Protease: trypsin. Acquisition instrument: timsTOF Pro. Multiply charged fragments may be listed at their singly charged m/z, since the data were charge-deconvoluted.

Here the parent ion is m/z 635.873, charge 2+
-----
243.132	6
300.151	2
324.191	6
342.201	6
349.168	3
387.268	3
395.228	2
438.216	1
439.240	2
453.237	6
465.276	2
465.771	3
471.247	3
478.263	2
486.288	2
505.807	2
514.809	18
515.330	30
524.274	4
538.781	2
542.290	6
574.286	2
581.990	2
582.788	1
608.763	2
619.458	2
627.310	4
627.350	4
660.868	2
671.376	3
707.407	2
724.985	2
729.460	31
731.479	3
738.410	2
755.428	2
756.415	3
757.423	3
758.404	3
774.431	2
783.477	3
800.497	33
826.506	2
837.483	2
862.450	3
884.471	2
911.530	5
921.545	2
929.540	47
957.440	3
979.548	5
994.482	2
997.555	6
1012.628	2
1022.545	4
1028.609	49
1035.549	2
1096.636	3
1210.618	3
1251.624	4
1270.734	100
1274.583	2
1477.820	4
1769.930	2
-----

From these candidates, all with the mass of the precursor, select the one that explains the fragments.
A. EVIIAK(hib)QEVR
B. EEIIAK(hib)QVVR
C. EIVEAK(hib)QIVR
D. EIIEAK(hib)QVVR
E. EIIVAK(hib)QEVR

Candidate C.

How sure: 90%
Fragment ions: b2 (243.132); b3-H2O (324.191); b3 (342.201); y3 (387.268); b4-H2O (453.237); y7++ (465.276); b4 (471.247); y8-H2O++ (505.807); y8++ (514.809); y4 (515.330); b5-H2O (524.274); precursor-NH3++ (627.350); y5 (729.460); b6-H2O (738.410); b6 (756.415); y6-NH3 (783.477); y6 (800.497); b7 (884.471); y7-H2O (911.530); y7 (929.540); b8-H2O (979.548); b8 (997.555); y8 (1028.609); b9 (1096.636); precursor (1270.734)